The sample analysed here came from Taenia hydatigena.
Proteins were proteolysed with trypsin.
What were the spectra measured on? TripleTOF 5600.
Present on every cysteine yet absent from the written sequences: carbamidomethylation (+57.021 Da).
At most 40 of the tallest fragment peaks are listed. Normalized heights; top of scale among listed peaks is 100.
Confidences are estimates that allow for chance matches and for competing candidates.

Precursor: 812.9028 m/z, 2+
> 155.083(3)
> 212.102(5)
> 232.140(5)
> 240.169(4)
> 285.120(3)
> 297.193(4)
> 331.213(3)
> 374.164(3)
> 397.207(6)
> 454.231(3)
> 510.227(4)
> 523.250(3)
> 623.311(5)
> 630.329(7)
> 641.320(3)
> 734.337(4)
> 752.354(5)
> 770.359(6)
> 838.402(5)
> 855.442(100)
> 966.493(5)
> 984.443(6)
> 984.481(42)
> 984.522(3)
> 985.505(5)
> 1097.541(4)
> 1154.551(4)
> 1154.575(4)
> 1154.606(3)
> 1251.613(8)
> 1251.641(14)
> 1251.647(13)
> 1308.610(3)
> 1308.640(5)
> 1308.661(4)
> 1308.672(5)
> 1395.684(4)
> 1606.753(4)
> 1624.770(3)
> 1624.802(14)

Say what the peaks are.
212.10 b3-H2O; 232.14 y2; 331.21 y3; 374.16 b5; 397.21 internal PGIE; 510.23 b7-H2O; 623.31 b8-H2O; 630.33 y6; 641.32 b8; 752.35 b9-H2O; 770.36 b9; 838.40 y8-NH3; 855.44 y8; 984.48 y9; 1154.61 y11; 1251.64 y12; 1308.66 y13; 1395.68 y14; 1624.80 p

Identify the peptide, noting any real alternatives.
* ASASGPGIEPQGNQVGR [99%]

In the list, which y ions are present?
y2, y3, y6, y8, y9, y11, y12, y13 and y14.

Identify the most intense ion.
The ion y8 accounts for m/z 855.442: the last 8 residues (PQGNQVGR), charge 1+.